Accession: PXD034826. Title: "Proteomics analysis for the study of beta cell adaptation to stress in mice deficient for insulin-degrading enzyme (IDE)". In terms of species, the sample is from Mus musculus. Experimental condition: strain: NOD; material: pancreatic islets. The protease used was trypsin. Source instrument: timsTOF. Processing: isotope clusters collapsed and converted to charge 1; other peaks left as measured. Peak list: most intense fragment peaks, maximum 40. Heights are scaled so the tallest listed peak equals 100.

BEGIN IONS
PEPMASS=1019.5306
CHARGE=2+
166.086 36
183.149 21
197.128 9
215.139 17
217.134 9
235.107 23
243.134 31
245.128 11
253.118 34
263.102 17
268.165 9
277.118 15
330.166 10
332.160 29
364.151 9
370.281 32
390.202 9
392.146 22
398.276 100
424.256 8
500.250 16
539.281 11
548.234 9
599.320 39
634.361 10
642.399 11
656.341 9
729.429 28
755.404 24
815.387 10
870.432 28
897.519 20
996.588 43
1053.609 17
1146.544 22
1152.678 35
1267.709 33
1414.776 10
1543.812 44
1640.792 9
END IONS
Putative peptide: KVAVPFSPAVGVDFELESF
ID confidence: very high, 99%
Mods: none
Chemical formula: C97H144N20O28
Theoretical neutral mass: 2037.0459 Da
Bond coverage: 12 of 18
Protein: Carboxypeptidase E (Cpe, Q00493)
Position in protein: 434-452
Observed mass: 2037.047 Da
Termini: one end was not made by the enzyme
Stretches of unproven order: K1-V4, P5-F6, P8-A9, L16-E17
What each peak is: [(398.276, "b4+"), (1543.812, "b15+"), (996.588, "b10+"), (599.320, "internal-PFSPAV"), (166.086, "y1+"), (1152.678, "b12+"), (253.118, "y2+"), (1267.709, "b13+"), (370.281, "a4+"), (243.134, "internal-EL"), (332.160, "internal-PFS"), (729.429, "b7+"), (235.107, "y2-H2O+"), (392.146, "internal-DFE"), (897.519, "b9+"), (215.139, "internal-EL-CO"), (263.102, "internal-DF"), (1053.609, "b11+"), (500.250, "internal-PFSPA"), (277.118, "internal-FE"), (539.281, "internal-PAVGVD"), (245.128, "internal-PF"), (642.399, "b6+"), (634.361, "b13++"), (1414.776, "b14+"), (330.166, "internal-LES"), (1640.792, "y15+"), (197.128, "internal-VP"), (268.165, "internal-AVP"), (364.151, "y3-H2O+"), (217.134, "internal-PF-CO"), (390.202, "internal-FEL"), (424.256, "internal-PAVGV")]